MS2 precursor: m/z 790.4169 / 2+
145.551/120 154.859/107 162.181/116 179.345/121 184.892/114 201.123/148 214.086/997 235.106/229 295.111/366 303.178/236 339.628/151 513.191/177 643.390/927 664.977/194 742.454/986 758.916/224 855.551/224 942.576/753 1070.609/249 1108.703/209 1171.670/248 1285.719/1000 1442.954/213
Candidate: FM[Oxidation]NTQSIVQLVQR, probability 99%
Mods: oxidation on M2; Chemical formula: C68H114N20O21S; Monoisotopic mass: 1578.8188 Da; Share of listed intensity explained: 60%; Termini: one end was not made by the enzyme; Order not shown by the fragments: F1-M2, T4-Q5, Q9-V11, Q12-R13
Peak assignments:
145.551/120(unknown) 154.859/107(unknown) 162.181/116(unknown) 179.345/121(unknown) 184.892/114(unknown) 201.123/148(int. SI) 214.086/997(unknown) 235.106/229(unknown) 295.111/366(b2) 303.178/236(y2) 339.628/151(unknown) 513.191/177(unknown) 643.390/927(y5) 664.977/194(unknown) 742.454/986(y6) 758.916/224(unknown) 855.551/224(y7) 942.576/753(y8) 1070.609/249(unknown) 1108.703/209(unknown) 1171.670/248(y10) 1285.719/1000(y11) 1442.954/213(unknown)

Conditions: Sampled organism(s): Homo sapiens. Experimental condition: strain: HCT116; material: cells; treatment: doxorubicin and biotin; dose: doxorubicin 1 µM; biotin 50 µM; time: 24 h; medium: McCoy's 5A with dialyzed FBS; extract: streptavidin enrichment of biotinylated proteins. The proteins underwent trypsin digestion. MS instrument: Q Exactive. Note that fragments of known charge are reported as if singly charged.